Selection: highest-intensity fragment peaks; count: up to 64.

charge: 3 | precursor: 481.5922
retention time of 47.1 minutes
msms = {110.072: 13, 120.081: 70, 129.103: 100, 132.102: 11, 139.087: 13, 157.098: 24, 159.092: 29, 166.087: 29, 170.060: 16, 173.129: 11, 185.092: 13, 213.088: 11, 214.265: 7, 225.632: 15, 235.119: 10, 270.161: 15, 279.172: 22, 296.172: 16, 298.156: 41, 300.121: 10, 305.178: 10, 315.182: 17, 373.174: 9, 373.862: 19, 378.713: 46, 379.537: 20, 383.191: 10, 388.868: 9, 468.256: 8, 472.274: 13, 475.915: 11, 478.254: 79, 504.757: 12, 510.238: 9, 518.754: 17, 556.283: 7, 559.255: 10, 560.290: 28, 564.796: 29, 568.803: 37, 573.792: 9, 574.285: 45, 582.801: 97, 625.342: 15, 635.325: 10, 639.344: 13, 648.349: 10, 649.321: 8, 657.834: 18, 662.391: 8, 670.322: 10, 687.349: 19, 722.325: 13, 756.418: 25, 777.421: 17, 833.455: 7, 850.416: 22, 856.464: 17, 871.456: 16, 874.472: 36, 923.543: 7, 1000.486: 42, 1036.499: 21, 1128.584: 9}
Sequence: KWKEDSRPHLF
Confidence in the match: confident, 99%
Elemental formula: C67H99N19O17 | Calculated monoisotopic mass: 1441.7466 Da | Precursor error: +5.6 ppm | Matched intensity: 52% | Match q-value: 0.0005 | From protein: Neuron navigator 2 (NAV2, Q8IVL1) | Position in protein: 2028-2038 | Residues whose order the peaks leave open: E4-D5, S6-H9
Peak assignments: 110.072 = imm. H, 120.081 = imm. F, 159.092 = imm. W, 166.087 = y1+, 235.119 = internal-PH, 279.172 = y2+, 298.156 = b2-NH3+, 315.182 = b2+, 373.174 = internal-KED, 378.713 = y6++, 475.915 = parent-NH3+++, 478.254 = internal-SRPH, 556.283 = y9-NH3++, 559.255 = internal-WKED, 564.796 = y9++, 573.792 = b9-H2O++, 574.285 = b9-NH3++, 582.801 = b9++, 639.344 = b10++, 649.321 = y10-NH3++, 657.834 = y10++, 670.322 = b5-NH3+, 687.349 = b5+, 756.418 = y6+, 1000.486 = y8+, 1128.584 = y9+

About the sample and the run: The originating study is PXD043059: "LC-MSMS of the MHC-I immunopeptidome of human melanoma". The biological source of the sample is Homo sapiens. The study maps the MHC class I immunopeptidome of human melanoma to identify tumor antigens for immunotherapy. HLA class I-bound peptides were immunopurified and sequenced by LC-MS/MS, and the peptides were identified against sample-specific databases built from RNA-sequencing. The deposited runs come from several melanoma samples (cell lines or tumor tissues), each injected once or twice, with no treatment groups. Sample conditions: extract: MHC class I immunoprecipitated peptides. Sample preparation did not include digestion with a protease. Measured on orbitrap.